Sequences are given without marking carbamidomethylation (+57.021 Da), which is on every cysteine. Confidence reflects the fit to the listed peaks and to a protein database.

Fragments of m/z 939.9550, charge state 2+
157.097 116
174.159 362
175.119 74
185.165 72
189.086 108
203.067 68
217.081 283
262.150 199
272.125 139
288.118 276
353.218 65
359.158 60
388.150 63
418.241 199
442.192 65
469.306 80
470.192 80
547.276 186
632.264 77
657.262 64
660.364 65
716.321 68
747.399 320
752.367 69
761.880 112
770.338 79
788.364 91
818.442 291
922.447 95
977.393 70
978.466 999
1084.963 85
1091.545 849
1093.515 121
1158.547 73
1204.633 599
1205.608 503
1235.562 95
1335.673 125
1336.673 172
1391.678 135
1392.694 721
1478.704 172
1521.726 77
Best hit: GVDSQGMLLCASIEGVSR (0.99)
Mass error: -1.1 ppm; Share of listed intensity explained: 65%; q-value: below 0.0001; Neutral mass: 1877.895 Da
Peak identities: b2 (157.097), y1 (175.119), int. DS (203.067), y2 (262.150), b3 (272.125), b4 (359.158), y4 (418.241), b5-17 (470.192), y5 (547.276), b7-18 (657.262), y6 (660.364), y7 (747.399), y14-17^2 (752.367), b8-18 (770.338), b8 (788.364), y8 (818.442), y9 (978.466), y10 (1091.545), y11 (1204.633), y12 (1335.673), y12 13C (1336.673), y13 (1392.694)

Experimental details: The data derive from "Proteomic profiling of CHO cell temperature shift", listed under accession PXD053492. Sampled organism(s): Cricetulus griseus. Experimental condition: strain: CHO-K1 (monoclonal antibody producing); material: cells; medium: SFM-II; treatment: 37 °C (no shift). Proteolysis was carried out with trypsin. Instrument: Orbitrap Eclipse, HCD.